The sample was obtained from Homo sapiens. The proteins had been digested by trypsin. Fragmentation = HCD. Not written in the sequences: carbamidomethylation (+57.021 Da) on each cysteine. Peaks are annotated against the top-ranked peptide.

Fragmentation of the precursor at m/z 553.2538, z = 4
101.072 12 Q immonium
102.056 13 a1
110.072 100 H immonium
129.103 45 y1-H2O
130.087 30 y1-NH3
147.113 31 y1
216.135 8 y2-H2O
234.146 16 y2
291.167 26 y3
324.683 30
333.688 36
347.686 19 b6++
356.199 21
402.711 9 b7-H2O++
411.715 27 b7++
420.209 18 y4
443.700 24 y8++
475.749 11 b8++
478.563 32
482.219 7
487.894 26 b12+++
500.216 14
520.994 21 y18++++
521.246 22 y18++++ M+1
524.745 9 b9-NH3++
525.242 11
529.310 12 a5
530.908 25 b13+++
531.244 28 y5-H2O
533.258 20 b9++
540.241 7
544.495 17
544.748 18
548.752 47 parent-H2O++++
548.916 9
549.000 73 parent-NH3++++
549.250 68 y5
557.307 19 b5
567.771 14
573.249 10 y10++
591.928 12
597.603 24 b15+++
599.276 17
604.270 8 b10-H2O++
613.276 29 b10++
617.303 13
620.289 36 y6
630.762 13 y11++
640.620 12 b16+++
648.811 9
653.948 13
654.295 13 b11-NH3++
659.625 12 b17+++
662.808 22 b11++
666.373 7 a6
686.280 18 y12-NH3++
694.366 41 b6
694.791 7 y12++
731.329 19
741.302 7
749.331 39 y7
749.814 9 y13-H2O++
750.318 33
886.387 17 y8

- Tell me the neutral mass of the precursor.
  In daltons, 2208.986, from (m/z − 1.00728) × 4.

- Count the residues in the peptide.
  19 residues.

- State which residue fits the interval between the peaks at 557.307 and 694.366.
  A gap of 137.059 fits histidine (H), residue mass 137.059.

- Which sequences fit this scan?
  ETRGLHQQDCVHEAEEGSK
Est. probability: 99%